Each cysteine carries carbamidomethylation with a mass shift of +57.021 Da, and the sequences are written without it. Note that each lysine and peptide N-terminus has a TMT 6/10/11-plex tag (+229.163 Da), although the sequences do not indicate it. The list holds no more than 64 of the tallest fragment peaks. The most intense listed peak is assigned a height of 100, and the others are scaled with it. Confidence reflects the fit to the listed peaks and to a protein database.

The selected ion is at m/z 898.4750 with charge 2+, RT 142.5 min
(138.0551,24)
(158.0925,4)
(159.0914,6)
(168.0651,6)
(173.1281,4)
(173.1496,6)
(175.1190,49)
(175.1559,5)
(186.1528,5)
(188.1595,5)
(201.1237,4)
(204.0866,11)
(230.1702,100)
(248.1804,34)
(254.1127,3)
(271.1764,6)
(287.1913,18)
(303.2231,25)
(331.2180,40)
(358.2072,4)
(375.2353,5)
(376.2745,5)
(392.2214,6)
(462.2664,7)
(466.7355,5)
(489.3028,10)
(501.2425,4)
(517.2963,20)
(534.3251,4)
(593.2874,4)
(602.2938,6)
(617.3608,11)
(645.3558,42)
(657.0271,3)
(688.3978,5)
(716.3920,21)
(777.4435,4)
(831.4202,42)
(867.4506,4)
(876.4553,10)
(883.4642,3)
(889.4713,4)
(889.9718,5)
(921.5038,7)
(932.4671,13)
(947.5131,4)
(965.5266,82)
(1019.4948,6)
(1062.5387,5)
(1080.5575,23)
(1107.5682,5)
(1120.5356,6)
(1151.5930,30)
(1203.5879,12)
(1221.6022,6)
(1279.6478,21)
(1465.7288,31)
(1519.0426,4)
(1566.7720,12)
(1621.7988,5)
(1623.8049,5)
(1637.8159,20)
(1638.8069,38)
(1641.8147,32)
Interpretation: TWQADTSTTLSSIR
Estimated confidence: 99%
Other possibilities: none found
PTMs: only the fixed ones; Formula: C74[13C]4H127N20[15N]O27; Monoisotopic mass: 1794.9315 Da; Order taken from the database: S12-I13
Peak identities: y1 +R (175.1190); y3 +SI (375.2353); y4 +S (462.2664); y7 +TTL (777.4435); y9 +TS (965.5266); y10 +D (1080.5575); y11 +A (1151.5930); y12 +Q (1279.6478); y13 +W (1465.7288); b1 +T (331.2180); b2 +W (517.2963); b3 +Q (645.3558); b4 +A (716.3920); b5 +D (831.4202); b6 +T (932.4671); b7 +S (1019.4948); b9 +TT (1221.6022); y1-NH3 (158.0925); y2-NH3 (271.1764); y3-NH3 (358.2072); y9-H2O (947.5131); y10-H2O (1062.5387); b9-H2O (1203.5879); a1 (303.2231); a2 (489.3028); a3 (617.3608); a4 (688.3978); p-H2O^2 (889.4713); int(LS-CO) (173.1281); int(LS) (201.1237); immonium W (159.0914); whole tag (230.1702); p-H2O^2+i (889.9718)

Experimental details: Species: Homo sapiens. Sample details: material: lung tissue; clinical group: never-smoker lung adenocarcinoma without EGFR or ALK alteration; extract: tryptic peptides, high-pH reversed-phase fraction, global proteome; fraction: 19. Digestion: trypsin. The peptide ions were fragmented by HCD; the mass spectrometer was Q Exactive.